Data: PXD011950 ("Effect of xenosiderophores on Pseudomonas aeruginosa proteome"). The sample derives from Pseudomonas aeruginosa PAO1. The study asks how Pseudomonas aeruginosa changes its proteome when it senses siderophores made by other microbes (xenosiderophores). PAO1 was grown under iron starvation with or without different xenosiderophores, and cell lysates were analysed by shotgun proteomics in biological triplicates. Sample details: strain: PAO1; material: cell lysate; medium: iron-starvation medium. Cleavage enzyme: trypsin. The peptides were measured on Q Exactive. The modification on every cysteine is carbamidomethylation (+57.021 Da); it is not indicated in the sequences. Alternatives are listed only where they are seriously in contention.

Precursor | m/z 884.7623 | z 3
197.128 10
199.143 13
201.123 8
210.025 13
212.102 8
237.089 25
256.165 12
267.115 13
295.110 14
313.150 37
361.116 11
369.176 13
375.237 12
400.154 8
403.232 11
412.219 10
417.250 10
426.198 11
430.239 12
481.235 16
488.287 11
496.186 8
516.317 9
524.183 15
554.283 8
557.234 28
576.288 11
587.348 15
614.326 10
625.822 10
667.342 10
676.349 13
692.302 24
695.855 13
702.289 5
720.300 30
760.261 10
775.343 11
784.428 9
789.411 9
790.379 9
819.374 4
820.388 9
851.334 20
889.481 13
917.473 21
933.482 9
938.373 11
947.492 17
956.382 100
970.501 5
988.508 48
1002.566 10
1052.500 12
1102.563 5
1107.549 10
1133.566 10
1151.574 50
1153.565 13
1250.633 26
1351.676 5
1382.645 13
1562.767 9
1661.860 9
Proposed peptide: VVGFLASDGAAYVTGATVPVNGGM[Oxidation]YMS selected as M+2 (0.85); alternatively VVGFLASDGAAYVTGATVPVN[Deamidated]GGM[Oxidation]YMS selected as M+1 (0.10)
Chemical formula: C117H180N28O38S2; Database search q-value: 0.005; Protein: 3-oxoacyl-[acyl-carrier-protein] reductase FabG (fabG, O54438)
Peak labels, assuming the first: 199.143 -> b2, 237.089 -> y2, 256.165 -> b3, 375.237 -> a4, 400.154 -> y3, 403.232 -> b4, 417.250 -> internal-VGFL, 516.317 -> b5, 587.348 -> b6, 789.411 -> b8, 889.481 -> a10, 917.473 -> b10, 970.501 -> b11-H2O, 988.508 -> b11, 1133.566 -> b12-H2O, 1151.574 -> b12, 1250.633 -> b13, 1351.676 -> b14, 1562.767 -> b17-H2O, 1661.860 -> b18-H2O